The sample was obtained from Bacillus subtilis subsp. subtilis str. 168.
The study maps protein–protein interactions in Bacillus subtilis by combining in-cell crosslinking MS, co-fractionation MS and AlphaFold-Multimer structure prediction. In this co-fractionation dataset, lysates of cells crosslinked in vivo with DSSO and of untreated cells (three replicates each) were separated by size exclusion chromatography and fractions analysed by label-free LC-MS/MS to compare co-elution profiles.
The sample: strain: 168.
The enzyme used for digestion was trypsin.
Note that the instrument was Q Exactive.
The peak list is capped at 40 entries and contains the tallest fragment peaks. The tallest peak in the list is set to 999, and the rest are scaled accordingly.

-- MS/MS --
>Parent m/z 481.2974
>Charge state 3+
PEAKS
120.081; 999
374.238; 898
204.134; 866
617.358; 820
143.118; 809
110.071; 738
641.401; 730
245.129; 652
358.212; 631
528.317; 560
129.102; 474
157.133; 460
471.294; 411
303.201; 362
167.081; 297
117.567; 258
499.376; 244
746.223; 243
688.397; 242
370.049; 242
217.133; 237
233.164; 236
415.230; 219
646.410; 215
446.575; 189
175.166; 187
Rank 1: IPFIIGIAGSVAVGK (0.99)
PTMs: none
Calculated mass: 1440.8704 Da
Precursor mass error: -0.0 ppm
Intensity explained: 65%
Bond coverage: 8 of 14
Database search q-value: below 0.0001
Source protein: Pantothenate kinase (coaA, P54556)
Protein positions: 88-102
Residues whose order the peaks leave open: I1-F3, I5-G6, G9-V11, G14-K15
Peak identities: 120.081 = Imm-F | 129.102 = y1-H2O | 204.134 = y2 | 217.133 = int(PF-CO) | 245.129 = int(PF) | 303.201 = y3 | 358.212 = b3 | 374.238 = y4 | 471.294 = b4 | 528.317 = int(PFIIG) | 617.358 = y7 | 641.401 = b6 | 688.397 = y8